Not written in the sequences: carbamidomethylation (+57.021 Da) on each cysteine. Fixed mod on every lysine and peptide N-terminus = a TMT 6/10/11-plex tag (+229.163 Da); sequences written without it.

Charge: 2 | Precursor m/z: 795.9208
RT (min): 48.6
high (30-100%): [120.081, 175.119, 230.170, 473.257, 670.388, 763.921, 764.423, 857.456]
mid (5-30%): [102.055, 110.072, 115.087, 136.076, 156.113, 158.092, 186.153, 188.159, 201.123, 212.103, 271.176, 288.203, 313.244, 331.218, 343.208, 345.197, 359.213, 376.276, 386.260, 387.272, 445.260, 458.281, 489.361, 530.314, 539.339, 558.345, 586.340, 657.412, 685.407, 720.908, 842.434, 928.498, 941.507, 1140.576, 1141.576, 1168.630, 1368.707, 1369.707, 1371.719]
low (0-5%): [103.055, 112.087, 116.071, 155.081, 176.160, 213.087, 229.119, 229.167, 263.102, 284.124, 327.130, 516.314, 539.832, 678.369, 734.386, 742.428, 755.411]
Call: ENIVGDAM[+15.9949]EVLR, 0.99
Mods: oxidation on M8; Formula: C64[13C]4H116N17[15N]O23S; Monoisotopic mass: 1589.8286 Da; Share of listed intensity explained: 69%; Backbone bonds with an ion: 11 of 11; Protein match: Probable E3 ubiquitin-protein ligase HERC4 (Herc4, Q6PAV2); Organism: Mus musculus; Measured neutral mass: 1589.827 Da
Fragment ions: {"imm(E)": 102.055, "imm(R-NH3)": 112.087, "y1-NH3": 158.092, "y1": 175.119, "tag ion": 230.170, "y2-NH3": 271.176, "y2": 288.203, "a1": 331.218, "b1": 359.213, "y3": 387.272, "a2": 445.260, "b2": 473.257, "y4": 516.314, "a3": 558.345, "b3": 586.340, "a4": 657.412, "y6-CH4SO": 670.388, "b4": 685.407, "y6": 734.386, "b5": 742.428, "precursor-CH4SO^2": 763.921, "precursor-CH4SO^2 M+1": 764.423, "y8-CH4SO": 842.434, "b6": 857.456, "b7": 928.498, "y9-CH4SO": 941.507, "b9-CH4SO": 1140.576, "b9-CH4SO M+1": 1141.576, "y11-CH4SO": 1168.630}

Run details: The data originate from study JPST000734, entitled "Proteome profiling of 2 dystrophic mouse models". Species: Mus musculus. The sample: strain: C57BL/6 background; material: tibialis anterior muscle; health: mixed: healthy and Duchenne muscular dystrophy models; time: 80 weeks of age; multiplexed genotypes: wild type, mdx, mdx52 (3 mice each); fraction: IEF fraction 20. The protease here was trypsin. Spectra were recorded on Q Exactive using HCD fragmentation.